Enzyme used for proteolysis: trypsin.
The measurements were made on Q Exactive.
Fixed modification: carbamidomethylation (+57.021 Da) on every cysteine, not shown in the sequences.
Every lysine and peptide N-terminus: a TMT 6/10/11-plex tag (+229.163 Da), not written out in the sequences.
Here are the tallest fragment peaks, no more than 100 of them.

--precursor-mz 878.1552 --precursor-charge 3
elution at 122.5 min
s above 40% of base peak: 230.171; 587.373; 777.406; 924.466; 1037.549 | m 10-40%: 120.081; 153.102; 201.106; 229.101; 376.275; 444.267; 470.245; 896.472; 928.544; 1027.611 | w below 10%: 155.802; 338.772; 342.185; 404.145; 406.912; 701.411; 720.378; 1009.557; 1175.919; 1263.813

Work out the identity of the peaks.
y1	376.275
y3	587.373
y4	701.411
y6	928.544
y7	1027.611
b2	444.267
b4	720.378
b5	777.406
b6	924.466
b7	1037.549
a6	896.472
a7	1009.557
int PM-CO	201.106
int PM	229.101
int LPM	342.185
int PMLQ	470.245
imm F	120.081
tag ion	230.171

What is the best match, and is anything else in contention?
VDFEGFLPMLQVVINNPNK, confident